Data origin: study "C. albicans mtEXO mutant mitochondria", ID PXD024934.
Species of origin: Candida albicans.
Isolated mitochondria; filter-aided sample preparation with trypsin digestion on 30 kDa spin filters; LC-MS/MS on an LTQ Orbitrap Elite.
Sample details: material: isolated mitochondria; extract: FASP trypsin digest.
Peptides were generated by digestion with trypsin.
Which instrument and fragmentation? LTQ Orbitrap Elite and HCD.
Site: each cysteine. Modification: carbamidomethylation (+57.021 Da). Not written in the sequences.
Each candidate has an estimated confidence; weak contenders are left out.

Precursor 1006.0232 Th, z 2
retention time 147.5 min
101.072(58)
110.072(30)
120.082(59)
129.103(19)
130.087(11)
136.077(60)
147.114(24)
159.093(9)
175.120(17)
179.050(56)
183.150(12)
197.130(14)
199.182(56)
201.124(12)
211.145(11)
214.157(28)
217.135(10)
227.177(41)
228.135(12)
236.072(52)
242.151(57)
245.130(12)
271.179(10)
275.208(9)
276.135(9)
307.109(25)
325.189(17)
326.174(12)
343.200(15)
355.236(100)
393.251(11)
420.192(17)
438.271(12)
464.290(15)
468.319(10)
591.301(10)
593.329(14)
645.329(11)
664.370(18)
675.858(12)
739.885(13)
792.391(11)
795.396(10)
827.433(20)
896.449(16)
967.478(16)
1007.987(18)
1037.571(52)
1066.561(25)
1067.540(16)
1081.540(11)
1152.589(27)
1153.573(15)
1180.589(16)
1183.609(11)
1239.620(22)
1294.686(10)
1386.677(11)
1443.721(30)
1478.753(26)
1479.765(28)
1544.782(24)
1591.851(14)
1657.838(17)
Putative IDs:
1) VDLSTAAHTAVNLGAGIIAGC 99%
Formula: C85H143N25O29S; Calculated monoisotopic mass: 2010.0204 Da; Precursor mass error: +5.7 ppm; Intensity explained: 35%; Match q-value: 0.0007; Organism: Candida albicans; Neutral mass: 2010.032 Da; Termini: one end was not made by the enzyme
Fragment ions: y1 179.05, y2 236.07, y3 307.11, y4 420.19, b8 795.40, b9 896.45, b10 967.48, b11 1066.56, b12 1180.59, b14 2+ 675.86, b16 1478.75, b16 2+ 739.89, b17 1591.85, int. LGA 242.15, int. AGII 355.24, Imm-H 110.07, b16 13C 1479.77